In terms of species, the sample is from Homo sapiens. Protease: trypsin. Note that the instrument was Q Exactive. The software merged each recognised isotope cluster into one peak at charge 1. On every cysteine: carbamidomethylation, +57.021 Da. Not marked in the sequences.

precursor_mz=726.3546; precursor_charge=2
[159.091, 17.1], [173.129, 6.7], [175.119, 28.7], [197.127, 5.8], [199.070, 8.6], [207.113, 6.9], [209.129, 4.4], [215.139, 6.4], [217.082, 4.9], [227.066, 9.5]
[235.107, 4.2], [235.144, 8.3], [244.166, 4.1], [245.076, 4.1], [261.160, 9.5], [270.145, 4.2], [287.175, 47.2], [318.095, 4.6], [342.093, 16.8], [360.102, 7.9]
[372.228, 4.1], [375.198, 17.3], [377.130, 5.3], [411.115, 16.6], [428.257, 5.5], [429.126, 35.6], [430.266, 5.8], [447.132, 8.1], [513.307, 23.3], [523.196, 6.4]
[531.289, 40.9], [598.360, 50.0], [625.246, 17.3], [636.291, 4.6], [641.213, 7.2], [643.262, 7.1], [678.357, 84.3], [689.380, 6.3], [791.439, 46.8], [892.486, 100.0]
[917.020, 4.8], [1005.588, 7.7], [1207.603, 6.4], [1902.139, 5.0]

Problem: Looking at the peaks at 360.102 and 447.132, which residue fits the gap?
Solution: The spacing comes out at 87.030. That corresponds to serine (S), residue mass 87.032.

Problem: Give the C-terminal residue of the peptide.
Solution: R, that is, arginine.

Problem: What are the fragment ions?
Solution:
y8 892.486
y6 678.357
y7 791.439
y5 531.289
b4-H2O 429.126
y1 175.119
y3 375.198
b3-H2O 342.093
internal IF 261.160
b2-H2O 227.066
b4 447.132
b3 360.102
b6-H2O 643.262
internal LT 215.139
internal LT-H2O 197.127
a2 217.082
internal DDS 318.095
b2 245.076

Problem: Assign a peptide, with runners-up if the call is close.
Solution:
1) EDDSLTIFGVAER [very strong]

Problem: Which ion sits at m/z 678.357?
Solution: The ion y6 accounts for m/z 678.357: the last 6 residues (FGVAER), charge 1+.

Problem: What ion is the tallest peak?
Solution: The signal at m/z 892.486 corresponds to y8, namely the last 8 residues (TIFGVAER), charge 1+.